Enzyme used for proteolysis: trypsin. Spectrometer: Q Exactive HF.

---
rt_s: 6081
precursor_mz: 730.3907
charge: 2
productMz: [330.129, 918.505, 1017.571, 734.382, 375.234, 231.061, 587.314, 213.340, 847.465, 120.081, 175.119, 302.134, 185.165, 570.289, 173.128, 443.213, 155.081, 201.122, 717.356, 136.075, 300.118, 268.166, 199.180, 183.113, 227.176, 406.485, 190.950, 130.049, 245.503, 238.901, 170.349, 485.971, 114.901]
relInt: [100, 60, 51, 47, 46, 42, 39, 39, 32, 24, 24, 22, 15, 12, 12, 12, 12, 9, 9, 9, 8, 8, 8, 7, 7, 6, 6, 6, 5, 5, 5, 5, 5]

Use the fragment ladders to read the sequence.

From precursor m/z 730.3907 and charge 2+, the neutral mass comes to 1458.767 Da.

From a start of water plus a proton (19.018), the y ions read from the C-terminal end:
y1 175.119: +156.101 = R
y3 375.234: +200.115 = a gap (could be L/I + S, or T + V, in either order)
y5 587.314: +212.080 = a gap (could be D + P, in either order)
y6 734.382: +147.068 = F
y7 847.465: +113.083 = L/I
y8 918.505: +71.040 = A
y9 1017.571: +99.066 = V
End of the y ladder to MH+: 442.20 = a gap (residues unknown)

The b series goes from the N-terminus, and its starting value is a proton (1.007):
b2 231.061: +230.054 = tentatively D + D
b3 330.129: +99.068 = V
b4 443.213: +113.084 = L/I

These steps get as far as <gap 230.054>VLVALF<gap 212.080><gap 200.115>R, leaving the gaps open. Leu and Ile weigh the same, so both are written L.

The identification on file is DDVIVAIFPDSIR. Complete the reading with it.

DD weighs 230.054, for the gap of 230.054.
PD weighs 212.080, for the gap of 212.080.
SI weighs 200.116, for the gap of 200.115.
The peptide's calculated mass is 1458.772 Da.

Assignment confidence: secure, 99%
Annotated peaks: y1+ (175.119); y3+ (375.234); y5+ (587.314); y6+ (734.382); y7+ (847.465); y8+ (918.505); y9+ (1017.571); b2+ (231.061); b3+ (330.129); b4+ (443.213); y5-NH3+ (570.289); y6-NH3+ (717.356); a3+ (302.134); internal SI-CO (173.128); internal SI-H2O (183.113); internal SI (201.122); internal PDS (300.118); imm. F (120.081)